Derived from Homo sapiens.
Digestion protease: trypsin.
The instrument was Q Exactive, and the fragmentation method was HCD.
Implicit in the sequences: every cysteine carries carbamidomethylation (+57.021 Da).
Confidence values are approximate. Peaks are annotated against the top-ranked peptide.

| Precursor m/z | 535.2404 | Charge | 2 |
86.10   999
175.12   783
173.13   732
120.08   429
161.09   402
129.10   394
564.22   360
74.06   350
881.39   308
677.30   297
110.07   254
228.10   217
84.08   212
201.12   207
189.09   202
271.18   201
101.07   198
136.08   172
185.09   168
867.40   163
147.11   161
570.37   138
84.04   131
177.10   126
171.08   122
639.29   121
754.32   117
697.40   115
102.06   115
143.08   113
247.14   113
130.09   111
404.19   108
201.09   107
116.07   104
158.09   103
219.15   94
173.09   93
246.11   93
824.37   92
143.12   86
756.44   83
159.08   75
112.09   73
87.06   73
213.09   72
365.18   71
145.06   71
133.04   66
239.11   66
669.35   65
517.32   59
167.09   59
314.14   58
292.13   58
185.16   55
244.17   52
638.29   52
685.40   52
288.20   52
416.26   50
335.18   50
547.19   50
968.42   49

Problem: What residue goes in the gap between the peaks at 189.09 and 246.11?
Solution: Gap 57.02: glycine (G), residue mass 57.02.

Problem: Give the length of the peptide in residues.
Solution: Length: 9 residues.

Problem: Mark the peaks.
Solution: {"175.12": "y1", "404.19": "y3", "564.22": "y4", "677.30": "y5", "824.37": "y6", "881.39": "y7", "968.42": "y8", "189.09": "b2", "246.11": "b3", "158.09": "y1-NH3", "547.19": "y4-NH3", "171.08": "b2-H2O", "228.10": "b3-H2O", "74.06": "a1", "161.09": "a2", "145.06": "int(SG)", "292.13": "int(SGF)", "86.10": "L/I immonium", "87.06": "N immonium", "112.09": "R-NH3 immonium", "120.08": "F immonium", "133.04": "C(cam) immonium"}

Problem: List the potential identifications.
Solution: TSGFLCNDR
Est. probability: 99%
Other possibilities: n/a

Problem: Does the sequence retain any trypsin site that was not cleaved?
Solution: No missed cleavages.

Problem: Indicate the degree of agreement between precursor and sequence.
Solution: Referenced to the computed m/z of 535.2402, the error is +0.4 ppm.

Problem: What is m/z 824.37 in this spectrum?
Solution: Ion y6 is the peak at m/z 824.37: the last 6 residues (FLCNDR), charge 1+.

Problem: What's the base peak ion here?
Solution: The signal at m/z 86.10 corresponds to L/I immonium, namely the immonium ion of leucine or isoleucine.